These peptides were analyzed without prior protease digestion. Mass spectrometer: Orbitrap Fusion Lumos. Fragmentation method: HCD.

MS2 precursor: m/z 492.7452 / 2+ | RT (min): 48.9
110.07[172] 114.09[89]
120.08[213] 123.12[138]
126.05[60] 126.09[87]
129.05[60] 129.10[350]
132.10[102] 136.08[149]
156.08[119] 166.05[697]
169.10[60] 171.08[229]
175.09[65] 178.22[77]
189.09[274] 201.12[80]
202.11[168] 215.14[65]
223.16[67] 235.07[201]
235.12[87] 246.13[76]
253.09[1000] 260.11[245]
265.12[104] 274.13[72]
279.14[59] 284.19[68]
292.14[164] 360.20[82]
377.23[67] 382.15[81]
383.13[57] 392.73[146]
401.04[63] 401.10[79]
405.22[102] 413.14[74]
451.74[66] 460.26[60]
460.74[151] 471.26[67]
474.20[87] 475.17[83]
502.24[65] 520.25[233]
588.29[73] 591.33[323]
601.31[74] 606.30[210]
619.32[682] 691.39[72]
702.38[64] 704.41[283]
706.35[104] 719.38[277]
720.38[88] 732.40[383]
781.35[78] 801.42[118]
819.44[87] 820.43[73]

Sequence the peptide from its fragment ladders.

The precursor sits at m/z 492.7452 with charge 2+, so the neutral mass is 983.476 Da.

b series read N-terminus first; origin at a proton (1.007):
b? 292.14: +291.13 = a gap, perhaps Q + Y
b? 405.22: +113.08 = L/I
b? 520.25: +115.03 = D
b? 619.32: +99.07 = V
b? 732.40: +113.08 = L/I
b? 819.44: +87.04 = S
Gap between the last b ion and the whole peptide (MH+, less water): 147.03 = M(+15.99)

From these steps alone: [291.13]LDVLSM[Oxidation]. L is written for L/I.

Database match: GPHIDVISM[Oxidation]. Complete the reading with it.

291.13 Da is GPH, whose residues add up to 291.133.
Its calculated mass is 983.475 Da, and the precursor gives 983.476.

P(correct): 99%
Fragment ions:
253.09 y2
166.05 y1
619.32 b6
732.40 b7
591.33 a6
704.41 a7
189.09 y2-CH4SO
520.25 b5
235.07 y2-H2O
110.07 immonium H
292.14 b3
801.42 b8-H2O
405.22 b4
819.44 b8
235.12 PH internal
201.12 IS internal
601.31 b6-H2O
274.13 b3-H2O
377.23 a4
502.24 b5-H2O